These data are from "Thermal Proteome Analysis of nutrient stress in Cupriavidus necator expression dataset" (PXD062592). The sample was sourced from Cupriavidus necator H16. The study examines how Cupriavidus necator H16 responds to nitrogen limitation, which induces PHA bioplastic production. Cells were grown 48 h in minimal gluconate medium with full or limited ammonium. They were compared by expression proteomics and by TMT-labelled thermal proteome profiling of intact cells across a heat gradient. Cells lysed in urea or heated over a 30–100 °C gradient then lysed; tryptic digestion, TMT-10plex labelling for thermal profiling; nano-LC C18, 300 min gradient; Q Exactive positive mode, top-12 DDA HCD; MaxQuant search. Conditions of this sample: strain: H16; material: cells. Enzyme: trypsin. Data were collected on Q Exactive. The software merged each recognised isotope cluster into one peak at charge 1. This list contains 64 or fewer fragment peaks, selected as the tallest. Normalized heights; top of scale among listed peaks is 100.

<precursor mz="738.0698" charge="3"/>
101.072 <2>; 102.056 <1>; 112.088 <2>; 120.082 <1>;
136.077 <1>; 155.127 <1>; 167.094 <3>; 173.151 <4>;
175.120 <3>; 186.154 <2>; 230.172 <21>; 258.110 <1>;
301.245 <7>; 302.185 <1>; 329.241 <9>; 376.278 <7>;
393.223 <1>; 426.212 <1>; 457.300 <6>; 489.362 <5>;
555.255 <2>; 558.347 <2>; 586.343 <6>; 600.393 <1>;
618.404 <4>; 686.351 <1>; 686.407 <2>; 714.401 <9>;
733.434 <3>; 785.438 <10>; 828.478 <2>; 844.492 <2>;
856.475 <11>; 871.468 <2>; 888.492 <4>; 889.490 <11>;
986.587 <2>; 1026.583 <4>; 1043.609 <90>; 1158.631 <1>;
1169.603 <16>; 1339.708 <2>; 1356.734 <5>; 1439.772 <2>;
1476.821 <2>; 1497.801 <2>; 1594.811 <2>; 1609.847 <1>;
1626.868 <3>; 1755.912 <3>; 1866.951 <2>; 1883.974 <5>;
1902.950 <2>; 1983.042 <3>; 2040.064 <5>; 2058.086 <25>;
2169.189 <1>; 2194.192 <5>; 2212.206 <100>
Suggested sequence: [+229.1629]-VQEQAAPTDGPRDELK[+229.1629] (99%)
Mods: a TMT 6/10/11-plex tag on the N-terminus and a TMT 6/10/11-plex tag on K16
Theoretical neutral mass: 2211.1901 Da
Backbone bonds with an ion: 13 of 15
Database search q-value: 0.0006
Observed mass: 2211.188 Da
Order not fixed by the main ion series: P7-T8, P11-R12
Annotated peaks:
101.072 <2> Q immonium; 102.056 <1> E immonium; 112.088 <2> R-NH3 immonium; 120.082 <1> n/a;
136.077 <1> n/a; 155.127 <1> n/a; 167.094 <3> n/a; 173.151 <4> n/a;
175.120 <3> n/a; 186.154 <2> n/a; 230.172 <21> cleaved tag; 258.110 <1> internal QE;
301.245 <7> a1; 302.185 <1> n/a; 329.241 <9> b1; 376.278 <7> y1;
393.223 <1> n/a; 426.212 <1> internal DGPR; 457.300 <6> b2; 489.362 <5> y2;
555.255 <2> n/a; 558.347 <2> a3; 586.343 <6> b3; 600.393 <1> y3-H2O;
618.404 <4> y3; 686.351 <1> n/a; 686.407 <2> a4; 714.401 <9> b4;
733.434 <3> y4; 785.438 <10> b5; 828.478 <2> a6; 844.492 <2> n/a;
856.475 <11> b6; 871.468 <2> n/a; 888.492 <4> n/a; 889.490 <11> n/a;
986.587 <2> y6; 1026.583 <4> y7-NH3; 1043.609 <90> y7; 1158.631 <1> y8;
1169.603 <16> b9; 1339.708 <2> y10-NH3; 1356.734 <5> y10; 1439.772 <2> n/a;
1476.821 <2> n/a; 1497.801 <2> n/a; 1594.811 <2> b13; 1609.847 <1> y13-NH3;
1626.868 <3> y13; 1755.912 <3> y14; 1866.951 <2> y15-NH3; 1883.974 <5> y15;
1902.950 <2> n/a; 1983.042 <3> n/a; 2040.064 <5> n/a; 2058.086 <25> n/a;
2169.189 <1> n/a; 2194.192 <5> n/a; 2212.206 <100> parent